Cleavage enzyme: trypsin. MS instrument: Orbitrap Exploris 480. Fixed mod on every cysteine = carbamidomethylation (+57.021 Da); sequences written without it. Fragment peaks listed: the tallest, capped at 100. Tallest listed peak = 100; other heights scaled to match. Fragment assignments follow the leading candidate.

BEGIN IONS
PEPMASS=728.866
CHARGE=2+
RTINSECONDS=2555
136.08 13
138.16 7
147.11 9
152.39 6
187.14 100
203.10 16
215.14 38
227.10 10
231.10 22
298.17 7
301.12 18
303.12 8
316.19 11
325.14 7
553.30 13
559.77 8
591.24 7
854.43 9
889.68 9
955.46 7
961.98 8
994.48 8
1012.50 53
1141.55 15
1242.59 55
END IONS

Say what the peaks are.
- y1 +K, 147.11
- y5, 553.30
- y8 +SDV, 854.43
- y10 +GT, 1012.50
- y11 +E, 1141.55
- y12 +T, 1242.59
- b2 +TI, 215.14
- b3 +T, 316.19
- y10-18, 994.48
- b3-18, 298.17
- a2, 187.14
- internal-TE-28, 203.10
- internal-TE, 231.10

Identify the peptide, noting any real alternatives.
TITEGTSDVTSFAK
Estimated probability: 0.90

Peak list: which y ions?
y1, y5, y8, y10, y11 and y12.

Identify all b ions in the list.
b2 and b3.

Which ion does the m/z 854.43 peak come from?
m/z 854.43 is y8: the last 8 residues (SDVTSFAK), charge 1+.